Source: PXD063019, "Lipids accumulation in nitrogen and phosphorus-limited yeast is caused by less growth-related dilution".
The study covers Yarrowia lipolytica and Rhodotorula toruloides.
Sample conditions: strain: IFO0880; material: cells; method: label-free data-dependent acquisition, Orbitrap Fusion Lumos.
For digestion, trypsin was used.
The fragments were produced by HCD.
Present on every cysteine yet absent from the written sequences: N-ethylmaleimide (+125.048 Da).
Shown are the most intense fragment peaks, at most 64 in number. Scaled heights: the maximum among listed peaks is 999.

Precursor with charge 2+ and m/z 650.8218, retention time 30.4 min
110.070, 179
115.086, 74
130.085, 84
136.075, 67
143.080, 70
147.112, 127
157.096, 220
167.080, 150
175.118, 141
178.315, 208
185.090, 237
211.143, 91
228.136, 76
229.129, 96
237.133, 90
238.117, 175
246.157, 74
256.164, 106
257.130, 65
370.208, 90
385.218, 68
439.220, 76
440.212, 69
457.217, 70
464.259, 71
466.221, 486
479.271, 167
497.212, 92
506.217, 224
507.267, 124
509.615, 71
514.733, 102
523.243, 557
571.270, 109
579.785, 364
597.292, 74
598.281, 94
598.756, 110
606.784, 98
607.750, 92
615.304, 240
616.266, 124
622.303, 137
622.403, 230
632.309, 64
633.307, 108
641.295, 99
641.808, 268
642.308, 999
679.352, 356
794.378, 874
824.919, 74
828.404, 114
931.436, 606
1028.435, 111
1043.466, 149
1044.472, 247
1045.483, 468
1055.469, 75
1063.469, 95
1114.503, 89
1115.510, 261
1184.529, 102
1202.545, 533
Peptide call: AALNHDSQFAAR
Reliability: 99%
Alternatives: none close
PTMs: none
Theoretical neutral mass: 1299.6320 Da
Error: -2.3 ppm
Cleavages seen: 9 of 11
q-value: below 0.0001
Observed mass: 1299.629 Da
Fragment annotation:
| m/z | ion |
|---|---|
| 642.308 | p-NH3++ |
| 794.378 | y7 |
| 931.436 | y8 |
| 523.243 | y9++ |
| 466.221 | y8++ |
| 1045.483 | y9 |
| 579.785 | y10++ |
| 679.352 | y6 |
| 641.808 | p-H2O++ |
| 615.304 | y11++ |
| 110.070 | immonium H |
| 479.271 | a5 |
| 175.118 | y1 |
| 507.267 | b5 |
| 571.270 | y10-NH3++ |
| 256.164 | b3 |
| 514.733 | y9-NH3++ |
| 606.784 | y11-NH3++ |
| 229.129 | y2-NH3 |
| 370.208 | b4 |
| 228.136 | int. LN |
| 115.086 | a2 |
| 246.157 | y2 |
| 464.259 | y4 |
| 143.080 | b2 |
| 457.217 | y8-H2O++ |